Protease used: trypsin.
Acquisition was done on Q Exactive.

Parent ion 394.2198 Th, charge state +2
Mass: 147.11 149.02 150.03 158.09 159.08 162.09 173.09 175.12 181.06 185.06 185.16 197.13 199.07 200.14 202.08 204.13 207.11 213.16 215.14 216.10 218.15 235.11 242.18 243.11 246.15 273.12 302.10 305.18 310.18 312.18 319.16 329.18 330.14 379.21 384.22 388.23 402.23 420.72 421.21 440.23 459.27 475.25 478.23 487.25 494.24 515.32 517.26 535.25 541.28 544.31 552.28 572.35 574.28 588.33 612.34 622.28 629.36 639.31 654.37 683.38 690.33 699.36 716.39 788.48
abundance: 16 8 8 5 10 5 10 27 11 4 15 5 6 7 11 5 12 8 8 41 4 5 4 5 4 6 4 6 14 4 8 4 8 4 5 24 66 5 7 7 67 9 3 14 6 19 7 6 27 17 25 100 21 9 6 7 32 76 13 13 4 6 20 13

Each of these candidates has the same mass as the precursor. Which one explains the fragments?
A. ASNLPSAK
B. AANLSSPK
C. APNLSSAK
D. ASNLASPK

Choice A (ASNLPSAK). Series b and y, matched ions: 9 for A, 2 for B, 5 for C and 7 for D.

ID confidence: 99%
Peak labels: {"147.11": "y1", "159.08": "b2", "200.14": "y2-H2O", "218.15": "y2", "273.12": "b3", "305.18": "y3", "384.22": "y4-H2O", "402.23": "y4", "515.32": "y5", "552.28": "b6-H2O", "612.34": "y6-NH3", "629.36": "y6", "699.36": "y7-NH3", "716.39": "y7"}